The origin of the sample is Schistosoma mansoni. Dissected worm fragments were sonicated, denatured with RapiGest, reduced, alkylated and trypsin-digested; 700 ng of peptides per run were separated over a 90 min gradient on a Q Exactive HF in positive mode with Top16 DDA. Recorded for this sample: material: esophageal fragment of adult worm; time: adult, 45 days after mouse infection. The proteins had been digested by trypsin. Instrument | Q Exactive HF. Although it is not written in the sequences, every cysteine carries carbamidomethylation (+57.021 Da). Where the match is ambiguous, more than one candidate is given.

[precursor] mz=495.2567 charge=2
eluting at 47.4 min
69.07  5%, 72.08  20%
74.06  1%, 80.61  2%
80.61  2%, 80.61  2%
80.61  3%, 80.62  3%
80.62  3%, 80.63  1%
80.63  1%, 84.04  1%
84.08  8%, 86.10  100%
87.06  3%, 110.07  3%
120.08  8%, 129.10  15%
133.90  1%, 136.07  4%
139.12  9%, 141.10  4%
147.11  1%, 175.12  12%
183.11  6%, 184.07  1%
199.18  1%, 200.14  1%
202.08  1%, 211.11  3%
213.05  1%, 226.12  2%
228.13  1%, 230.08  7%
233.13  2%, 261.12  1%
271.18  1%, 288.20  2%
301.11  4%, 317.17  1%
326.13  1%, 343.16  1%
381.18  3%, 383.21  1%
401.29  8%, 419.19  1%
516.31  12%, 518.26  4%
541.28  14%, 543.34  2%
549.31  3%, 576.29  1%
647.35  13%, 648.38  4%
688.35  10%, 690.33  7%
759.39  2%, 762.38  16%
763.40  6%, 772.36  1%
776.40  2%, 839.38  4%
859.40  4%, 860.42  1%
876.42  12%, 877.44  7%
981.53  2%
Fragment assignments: y(1) +R (175.12), y(2) +I (288.20), y(3) +L (401.29), y(4) +D (516.31), y(5) +M (647.35), y(6) +D (762.38), y(7) +N (876.42), b(2) +LN (228.13), b(3) +D (343.16), y(2)-NH3 (271.18), y(7)-NH3 (859.40), b(2)-NH3 (211.11), b(3)-NH3 (326.13), a(2) (200.14), internal ND-CO (202.08), internal ND (230.08), imm. L/I (86.10), imm. N (87.06)
Sequence: LNDMDLIR (99%)
Modifications: none | Calculated mass: 988.5012 Da | Intensity explained: 50% | Bonds covered: 7 of 7 | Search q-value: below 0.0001 | Observed mass: 988.499 Da | Order not shown by the fragments: none